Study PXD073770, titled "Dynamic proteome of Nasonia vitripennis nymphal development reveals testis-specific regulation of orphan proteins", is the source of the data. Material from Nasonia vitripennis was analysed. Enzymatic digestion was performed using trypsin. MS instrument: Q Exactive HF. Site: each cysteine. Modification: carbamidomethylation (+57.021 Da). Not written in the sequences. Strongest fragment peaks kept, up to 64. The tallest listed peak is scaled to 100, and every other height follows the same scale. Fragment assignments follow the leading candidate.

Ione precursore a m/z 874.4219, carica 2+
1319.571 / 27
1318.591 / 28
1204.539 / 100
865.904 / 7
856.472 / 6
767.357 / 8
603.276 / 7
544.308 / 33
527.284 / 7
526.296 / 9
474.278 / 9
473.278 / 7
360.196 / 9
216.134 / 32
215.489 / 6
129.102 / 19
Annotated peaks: 216.134 is int. SK, 360.196 is y3+, 526.296 is b5-H2O+, 527.284 is b5-NH3+, 544.308 is b5+, 603.276 is y6+, 767.357 is y15++, 865.904 is parent-NH3++, 1204.539 is y12+, 1318.591 is y13+
Best hit: TLSKNPGSSCLGADANR
Probability correct: 90%
Other candidates: none close
Elemental formula: C69H118N24O27S
Precursor error: -1.5 ppm
Matched intensity: 77%
Bond coverage: 5 of 16
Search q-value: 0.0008
From protein: Zinc carboxypeptidase A 1 (100123215, A0A7M7IRB7)
Residues: 228-244